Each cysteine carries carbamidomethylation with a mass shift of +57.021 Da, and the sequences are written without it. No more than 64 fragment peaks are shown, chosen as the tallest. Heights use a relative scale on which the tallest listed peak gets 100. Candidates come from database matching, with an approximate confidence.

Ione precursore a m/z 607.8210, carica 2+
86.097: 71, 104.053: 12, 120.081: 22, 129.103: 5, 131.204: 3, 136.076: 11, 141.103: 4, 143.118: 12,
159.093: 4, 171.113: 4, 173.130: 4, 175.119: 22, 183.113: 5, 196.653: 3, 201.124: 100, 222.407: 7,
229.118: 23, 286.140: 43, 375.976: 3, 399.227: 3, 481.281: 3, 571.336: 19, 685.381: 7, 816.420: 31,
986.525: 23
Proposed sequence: DLGLMNPWLR
Estimated confidence: 99%
Lower-ranked matches: -
Monoisotopic mass: 1213.6278 Da
Share of listed intensity explained: 84%
Protein: Carbonic anhydrase (cas2, C1L336)
Measured neutral mass: 1213.627 Da
Ion assignments:
86.097: 71 "Imm-L/I", 104.053: 12 "Imm-M", 120.081: 22 "unassigned", 129.103: 5 "unassigned", 131.204: 3 "unassigned", 136.076: 11 "unassigned", 141.103: 4 "unassigned", 143.118: 12 "int LG-CO",
159.093: 4 "Imm-W", 171.113: 4 "int LG", 173.130: 4 "unassigned", 175.119: 22 "y1", 183.113: 5 "unassigned", 196.653: 3 "unassigned", 201.124: 100 "a2", 222.407: 7 "unassigned",
229.118: 23 "b2", 286.140: 43 "b3", 375.976: 3 "unassigned", 399.227: 3 "b4", 481.281: 3 "unassigned", 571.336: 19 "y4", 685.381: 7 "y5", 816.420: 31 "y6",
986.525: 23 "y8"

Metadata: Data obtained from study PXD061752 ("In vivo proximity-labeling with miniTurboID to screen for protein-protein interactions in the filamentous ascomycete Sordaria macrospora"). Source organism: Sordaria macrospora. Recorded for this sample: material: mycelium, biotin affinity-enriched proteins; medium: Biomalt maize medium. Protein cleavage by trypsin. Tandem mass spectra were obtained on Q Exactive HF. The peak lists were processed by MaxQuant, which moves fragments of known charge to their 1+ m/z.